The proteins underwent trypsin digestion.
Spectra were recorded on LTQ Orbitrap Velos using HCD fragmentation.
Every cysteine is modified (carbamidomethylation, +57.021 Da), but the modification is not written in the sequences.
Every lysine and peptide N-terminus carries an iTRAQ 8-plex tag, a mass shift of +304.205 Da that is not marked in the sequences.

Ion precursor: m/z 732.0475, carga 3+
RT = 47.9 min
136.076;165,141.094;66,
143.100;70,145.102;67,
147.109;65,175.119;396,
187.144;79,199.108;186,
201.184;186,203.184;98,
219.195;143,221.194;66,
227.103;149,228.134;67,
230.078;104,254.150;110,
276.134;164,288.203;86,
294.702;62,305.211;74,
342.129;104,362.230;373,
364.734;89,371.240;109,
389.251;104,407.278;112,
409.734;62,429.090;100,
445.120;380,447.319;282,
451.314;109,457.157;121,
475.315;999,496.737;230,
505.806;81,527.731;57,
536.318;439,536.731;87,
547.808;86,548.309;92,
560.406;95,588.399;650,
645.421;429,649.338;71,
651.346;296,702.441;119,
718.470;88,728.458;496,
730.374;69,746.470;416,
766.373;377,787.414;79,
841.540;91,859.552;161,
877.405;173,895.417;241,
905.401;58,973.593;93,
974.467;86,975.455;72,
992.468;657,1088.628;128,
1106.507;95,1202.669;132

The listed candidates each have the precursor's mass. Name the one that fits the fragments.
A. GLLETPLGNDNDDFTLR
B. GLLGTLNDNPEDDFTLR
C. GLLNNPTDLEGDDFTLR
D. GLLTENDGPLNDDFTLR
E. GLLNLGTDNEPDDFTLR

B - GLLGTLNDNPEDDFTLR. Matches (b and y ions) = 9 for A, 19 for B, 10 for C, 9 for D and 16 for E.

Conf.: 0.99
Interpreted peaks: [(175.119, "y1"), (288.203, "y2"), (389.251, "y3"), (536.318, "y4"), (651.346, "y5"), (766.373, "y6"), (895.417, "y7"), (992.468, "y8"), (496.737, "y8++"), (1106.507, "y9"), (362.230, "b1"), (475.315, "b2"), (588.399, "b3"), (645.421, "b4"), (746.470, "b5"), (859.552, "b6"), (973.593, "b7"), (1088.628, "b8"), (1202.669, "b9"), (371.240, "y3-H2O"), (877.405, "y7-H2O"), (974.467, "y8-H2O"), (728.458, "b5-H2O"), (841.540, "b6-H2O"), (447.319, "a2"), (560.406, "a3"), (718.470, "a5"), (199.108, "internal PE-CO"), (227.103, "internal PE"), (228.134, "internal LN"), (230.078, "internal ND"), (342.129, "internal PED"), (457.157, "internal PEDD"), (305.211, "intact tag"), (975.455, "y8-H2O M+1")]